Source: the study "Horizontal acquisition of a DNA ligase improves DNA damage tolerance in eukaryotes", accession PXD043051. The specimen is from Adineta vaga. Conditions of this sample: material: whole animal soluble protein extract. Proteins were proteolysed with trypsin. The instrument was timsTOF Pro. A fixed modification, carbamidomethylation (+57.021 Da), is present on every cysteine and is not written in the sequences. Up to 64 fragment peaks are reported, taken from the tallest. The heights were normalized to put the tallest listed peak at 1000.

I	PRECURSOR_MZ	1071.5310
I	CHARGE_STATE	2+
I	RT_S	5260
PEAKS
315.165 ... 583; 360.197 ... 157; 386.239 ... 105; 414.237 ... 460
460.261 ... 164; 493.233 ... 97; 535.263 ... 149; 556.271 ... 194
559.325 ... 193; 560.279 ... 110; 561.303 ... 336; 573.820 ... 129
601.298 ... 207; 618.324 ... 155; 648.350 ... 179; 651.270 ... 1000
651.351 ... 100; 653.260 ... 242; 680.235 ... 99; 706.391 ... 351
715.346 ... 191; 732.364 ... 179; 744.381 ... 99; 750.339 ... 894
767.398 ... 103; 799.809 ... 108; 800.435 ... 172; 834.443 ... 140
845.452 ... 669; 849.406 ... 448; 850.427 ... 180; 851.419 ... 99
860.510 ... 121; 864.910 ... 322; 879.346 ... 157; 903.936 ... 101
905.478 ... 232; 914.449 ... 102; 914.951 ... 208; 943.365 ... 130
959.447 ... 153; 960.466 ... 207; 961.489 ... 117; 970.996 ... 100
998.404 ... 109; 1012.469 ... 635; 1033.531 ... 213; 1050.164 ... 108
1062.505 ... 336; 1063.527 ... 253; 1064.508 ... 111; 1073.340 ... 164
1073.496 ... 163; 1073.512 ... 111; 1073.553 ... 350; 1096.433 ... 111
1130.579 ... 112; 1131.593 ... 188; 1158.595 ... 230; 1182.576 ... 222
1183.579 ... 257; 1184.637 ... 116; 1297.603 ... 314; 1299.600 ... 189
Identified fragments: y(3) +QGR at 360.197 | y(5) +CM at 651.270 | y(6) +V at 750.339 | y(7) +V at 849.406 | y(8) +Y at 1012.469 | y(10) +GL at 1182.576 | y(11) +N(deam) at 1297.603 | y(15)^2 at 864.910 | y(16)^2 +V at 914.449 | y(17)^2 +L at 970.996 | b(3) +SNL at 315.165 | b(4) +V at 414.237 | b(5) +F at 561.303 | b(6) +G at 618.324 | b(7) +N at 732.364 | b(8) +L at 845.452 | b(11) +N(deam)GL at 1130.579 | b(6)-NH3 at 601.298 | b(7)-NH3 at 715.346 | a(4) at 386.239 | y(16)^2+i at 914.951 | y(10)+i at 1183.579
ID: SNLVFGNLN(deam)GLYVVCMQGR, probability 99%
Molecular formula: C93H148N26O28S2
Theoretical neutral mass: 2141.0398 Da
Mass error: +3.6 ppm
Explained intensity: 53%
Bonds covered: 13 of 18